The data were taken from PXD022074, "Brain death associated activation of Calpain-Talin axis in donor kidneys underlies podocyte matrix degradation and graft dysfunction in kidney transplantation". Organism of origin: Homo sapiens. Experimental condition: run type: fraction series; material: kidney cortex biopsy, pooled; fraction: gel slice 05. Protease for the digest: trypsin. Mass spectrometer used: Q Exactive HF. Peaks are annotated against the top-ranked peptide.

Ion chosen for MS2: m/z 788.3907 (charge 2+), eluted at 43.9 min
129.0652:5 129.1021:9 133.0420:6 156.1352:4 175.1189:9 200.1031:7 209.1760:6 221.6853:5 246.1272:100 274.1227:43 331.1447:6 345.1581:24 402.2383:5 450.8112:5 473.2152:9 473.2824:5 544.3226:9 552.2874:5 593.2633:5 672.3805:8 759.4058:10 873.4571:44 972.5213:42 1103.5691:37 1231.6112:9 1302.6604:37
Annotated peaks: y1 +R at 175.1189, y3 +NI at 402.2383, y4 +A at 473.2824, y5 +A at 544.3226, y6 +Q at 672.3805, y7 +S at 759.4058, y8 +N at 873.4571, y9 +V at 972.5213, y10 +M at 1103.5691, y10++ at 552.2874, y11 +Q at 1231.6112, y12 +A at 1302.6604, b2 +C[Carbamidomethyl]I at 274.1227, b3 +A at 345.1581, b4 +Q at 473.2152, a1 at 133.0420, a2 at 246.1272, AQ internal at 200.1031, AQM internal at 331.1447
Ranking:
1. C[Carbamidomethyl]IAQMVNSQAANIR [99%]
Modified residues: carbamidomethylation on C1; Formula: C63H110N22O21S2; Calculated mass: 1574.7657 Da; Share of listed intensity explained: 91%; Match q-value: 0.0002; Measured neutral mass: 1574.767 Da; Residues the ladder does not order: C1-I2, N12-I13